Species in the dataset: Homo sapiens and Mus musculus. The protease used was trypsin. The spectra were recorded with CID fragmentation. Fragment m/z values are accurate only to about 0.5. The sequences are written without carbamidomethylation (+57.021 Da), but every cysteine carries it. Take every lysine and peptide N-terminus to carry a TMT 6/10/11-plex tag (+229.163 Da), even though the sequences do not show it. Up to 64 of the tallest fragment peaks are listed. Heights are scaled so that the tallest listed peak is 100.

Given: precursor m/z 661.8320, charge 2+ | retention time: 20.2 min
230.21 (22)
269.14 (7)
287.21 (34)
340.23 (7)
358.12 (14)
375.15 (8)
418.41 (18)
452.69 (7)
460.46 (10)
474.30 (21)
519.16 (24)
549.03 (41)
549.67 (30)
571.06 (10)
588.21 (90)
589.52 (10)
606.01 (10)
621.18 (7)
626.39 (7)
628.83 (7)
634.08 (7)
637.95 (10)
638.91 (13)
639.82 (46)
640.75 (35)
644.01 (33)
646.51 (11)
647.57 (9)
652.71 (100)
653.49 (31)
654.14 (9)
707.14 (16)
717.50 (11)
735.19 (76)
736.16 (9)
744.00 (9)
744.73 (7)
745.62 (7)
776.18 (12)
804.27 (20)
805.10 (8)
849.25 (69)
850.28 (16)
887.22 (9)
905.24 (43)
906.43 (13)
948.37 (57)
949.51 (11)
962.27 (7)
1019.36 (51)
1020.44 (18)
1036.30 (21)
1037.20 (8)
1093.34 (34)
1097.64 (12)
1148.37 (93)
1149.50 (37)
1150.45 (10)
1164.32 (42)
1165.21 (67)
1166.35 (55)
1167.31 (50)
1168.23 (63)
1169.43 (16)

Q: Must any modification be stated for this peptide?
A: No.

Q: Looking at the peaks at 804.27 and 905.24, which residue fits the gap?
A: The separation is 100.97, consistent with threonine (T) at residue mass 101.05.

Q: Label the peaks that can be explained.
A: b1 at 287.21; y3-NH3 at 358.12; y3 at 375.15; b3 at 519.16; y5-NH3 at 571.06; y5 at 588.21; prec-H2O++ at 652.71; b5 at 735.19; b5 M+1 at 736.16; y7 at 804.27; y7 M+1 at 805.10; b6 at 849.25; b6 M+1 at 850.28; y8-H2O at 887.22; y8 at 905.24; y8 M+1 at 906.43; b7 at 948.37; b7 M+1 at 949.51; b8 at 1019.36; b8 M+1 at 1020.44; y9 at 1036.30; y9 M+1 at 1037.20; b9 at 1148.37; b9 M+1 at 1149.50

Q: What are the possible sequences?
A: GMTSENVAER (firm, 99%)